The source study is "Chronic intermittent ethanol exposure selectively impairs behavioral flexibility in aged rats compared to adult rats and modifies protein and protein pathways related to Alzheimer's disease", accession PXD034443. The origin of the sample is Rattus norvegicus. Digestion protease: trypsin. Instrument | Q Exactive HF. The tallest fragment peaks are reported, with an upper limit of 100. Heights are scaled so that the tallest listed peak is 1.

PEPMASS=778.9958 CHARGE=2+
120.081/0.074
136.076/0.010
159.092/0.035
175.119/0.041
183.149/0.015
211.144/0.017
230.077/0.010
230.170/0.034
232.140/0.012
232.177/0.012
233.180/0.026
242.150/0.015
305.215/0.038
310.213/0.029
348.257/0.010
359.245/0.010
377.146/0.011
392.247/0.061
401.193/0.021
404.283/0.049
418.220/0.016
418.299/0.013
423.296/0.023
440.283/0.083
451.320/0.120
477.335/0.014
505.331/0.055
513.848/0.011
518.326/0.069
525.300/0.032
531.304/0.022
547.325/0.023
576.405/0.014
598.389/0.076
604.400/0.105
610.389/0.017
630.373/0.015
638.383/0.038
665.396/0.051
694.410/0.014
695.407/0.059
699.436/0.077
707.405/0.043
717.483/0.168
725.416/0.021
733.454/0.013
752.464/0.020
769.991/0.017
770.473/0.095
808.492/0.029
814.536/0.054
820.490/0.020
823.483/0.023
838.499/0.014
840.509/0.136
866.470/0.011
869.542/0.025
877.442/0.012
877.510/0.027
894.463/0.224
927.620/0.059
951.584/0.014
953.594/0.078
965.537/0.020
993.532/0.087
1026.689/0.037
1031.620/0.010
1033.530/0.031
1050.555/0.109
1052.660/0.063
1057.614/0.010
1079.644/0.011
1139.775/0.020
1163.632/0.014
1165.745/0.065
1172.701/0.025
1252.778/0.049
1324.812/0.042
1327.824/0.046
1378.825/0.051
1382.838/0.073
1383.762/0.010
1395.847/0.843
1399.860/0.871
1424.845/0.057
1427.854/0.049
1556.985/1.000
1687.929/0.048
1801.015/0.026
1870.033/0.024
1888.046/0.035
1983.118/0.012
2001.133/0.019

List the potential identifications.
[+304.2071]-SLVLPIVLWGR (confidence 99%)

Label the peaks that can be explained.
y1: 175.119
y2: 232.140
y3: 418.220
y4: 531.304
y5: 630.373
y7: 840.509
y8: 953.594
y9: 1052.660
y10: 1165.745
b1: 392.247
b2: 505.331
b3: 604.400
b4: 717.483
b5: 814.536
b6: 927.620
b7: 1026.689
b8: 1139.775
y3-NH3: 401.193
y7-NH3: 823.483
y9-NH3++: 518.326
a2: 477.335
a3: 576.405
p-H2O++: 769.991
p: 1556.985
internal VLP: 310.213
internal LVLP: 423.296
imm(W): 159.092
tag ion: 305.215